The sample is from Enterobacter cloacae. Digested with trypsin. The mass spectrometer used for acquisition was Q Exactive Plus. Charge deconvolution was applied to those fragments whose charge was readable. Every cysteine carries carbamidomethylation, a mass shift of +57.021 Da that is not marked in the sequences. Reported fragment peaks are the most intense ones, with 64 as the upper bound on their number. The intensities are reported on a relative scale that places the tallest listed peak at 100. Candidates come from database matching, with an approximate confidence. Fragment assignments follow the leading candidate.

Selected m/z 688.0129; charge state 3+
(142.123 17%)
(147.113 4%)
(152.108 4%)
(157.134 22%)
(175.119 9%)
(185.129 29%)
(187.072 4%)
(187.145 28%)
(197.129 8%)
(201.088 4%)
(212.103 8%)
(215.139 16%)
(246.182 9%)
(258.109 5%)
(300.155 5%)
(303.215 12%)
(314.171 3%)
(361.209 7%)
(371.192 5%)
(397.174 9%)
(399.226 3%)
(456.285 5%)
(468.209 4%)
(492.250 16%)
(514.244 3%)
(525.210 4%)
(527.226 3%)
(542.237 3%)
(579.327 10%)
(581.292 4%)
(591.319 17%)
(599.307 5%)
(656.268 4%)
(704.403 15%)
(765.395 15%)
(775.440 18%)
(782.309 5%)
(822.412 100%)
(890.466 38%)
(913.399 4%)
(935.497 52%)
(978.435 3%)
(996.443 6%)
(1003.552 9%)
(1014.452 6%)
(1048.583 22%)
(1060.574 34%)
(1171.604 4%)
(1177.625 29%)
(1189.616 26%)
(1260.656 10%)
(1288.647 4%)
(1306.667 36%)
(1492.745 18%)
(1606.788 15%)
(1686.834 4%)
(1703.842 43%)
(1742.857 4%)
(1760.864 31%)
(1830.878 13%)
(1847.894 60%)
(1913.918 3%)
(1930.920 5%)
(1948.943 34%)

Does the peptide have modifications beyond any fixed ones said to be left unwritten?
The answer is no.

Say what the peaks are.
y1 (175.12) | y2 (303.22) | y4 (579.33) | y6 (765.40) | y7 (822.41) | y8 (935.50) | y9 (1048.58) | y10 (1177.63) | y11 (1306.67) | y12 (1492.75) | y13 (1606.79) | y14 (1703.84) | y15 (1760.86) | y16 (1847.89) | y17 (1948.94) | b2 (215.14) | b9 (1014.45) | y11-H2O (1288.65) | y15-H2O (1742.86) | y16-NH3 (1830.88) | y17-H2O (1930.92) | b2-H2O (197.13) | b9-H2O (996.44) | a2 (187.15) | internal-GE (187.07) | internal-PN (212.10) | internal-PNWE (527.23) | internal-PNWEE (656.27)

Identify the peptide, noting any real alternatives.
ITSGPNWEEILGGEFEKR
Chance of being right: 0.99

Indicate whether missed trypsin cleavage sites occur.
missed=1; after K17.

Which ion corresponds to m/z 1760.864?
m/z 1760.864 is identified as y15, representing the last 15 residues (GPNWEEILGGEFEKR), charge 1+.

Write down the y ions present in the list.
y1, y2, y4, y6, y7, y8, y9, y10, y11, y12, y13, y14, y15, y16 and y17.

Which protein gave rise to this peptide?
nitrate reductase (quinone) (narH, A0A144I235), residues 137 to 154.